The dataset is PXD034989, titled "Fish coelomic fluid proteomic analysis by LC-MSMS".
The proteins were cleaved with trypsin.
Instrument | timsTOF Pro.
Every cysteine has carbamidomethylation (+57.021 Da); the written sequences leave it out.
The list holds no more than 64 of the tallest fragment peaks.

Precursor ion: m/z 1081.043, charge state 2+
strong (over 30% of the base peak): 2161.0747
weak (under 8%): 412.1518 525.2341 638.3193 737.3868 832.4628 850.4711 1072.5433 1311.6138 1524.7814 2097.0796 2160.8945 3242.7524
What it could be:
  TYM[Oxidation]LLVLPHEGASLQDTEK, probability 90%
Modifications: oxidation on M3; Calculated mass: 2160.0773 Da; Share of listed intensity explained: 90%; Bond coverage: 5 of 18; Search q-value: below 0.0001; Measured neutral mass: 2160.071 Da; Stretches of unproven order: T1-M3, P8-K19
Peak assignments: 1311.6138 -> y_12, 412.1518 -> b_3, 525.2341 -> b_4, 638.3193 -> b_5, 737.3868 -> b_6, 850.4711 -> b_7, 832.4628 -> b_7-18, 2161.0747 -> p